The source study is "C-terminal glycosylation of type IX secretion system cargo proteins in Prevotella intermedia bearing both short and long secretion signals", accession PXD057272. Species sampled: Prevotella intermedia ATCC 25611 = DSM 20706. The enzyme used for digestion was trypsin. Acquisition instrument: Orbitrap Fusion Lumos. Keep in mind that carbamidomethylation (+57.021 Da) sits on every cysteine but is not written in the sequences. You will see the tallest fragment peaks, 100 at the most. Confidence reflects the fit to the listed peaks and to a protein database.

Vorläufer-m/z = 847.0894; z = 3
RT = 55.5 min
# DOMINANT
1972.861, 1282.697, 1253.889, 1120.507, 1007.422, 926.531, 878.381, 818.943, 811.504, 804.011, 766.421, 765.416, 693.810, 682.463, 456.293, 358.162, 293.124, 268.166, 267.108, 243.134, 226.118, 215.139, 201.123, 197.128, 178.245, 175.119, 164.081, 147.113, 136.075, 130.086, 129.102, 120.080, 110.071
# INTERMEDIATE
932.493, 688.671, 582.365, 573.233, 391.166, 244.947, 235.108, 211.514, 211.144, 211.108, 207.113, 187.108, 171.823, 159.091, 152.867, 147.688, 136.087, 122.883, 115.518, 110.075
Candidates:
#1 (+26)-HEQGWVDELHENLDELIPAIR, 0.80
Fragment annotation: 175.119 (y(1)) | 456.293 (y(4)) | 682.463 (y(6)) | 811.504 (y(7)) | 926.531 (y(8)) | 1282.697 (y(11)) | 164.081 (b(1)) | 293.124 (b(2)) | 878.381 (b(7)) | 1007.422 (b(8)) | 1120.507 (b(9)) | 693.810 (b(11)^2+) | 136.087 (a(1)) | 358.162 (int(DEL)) | 110.071 (immonium H) | 159.091 (immonium W)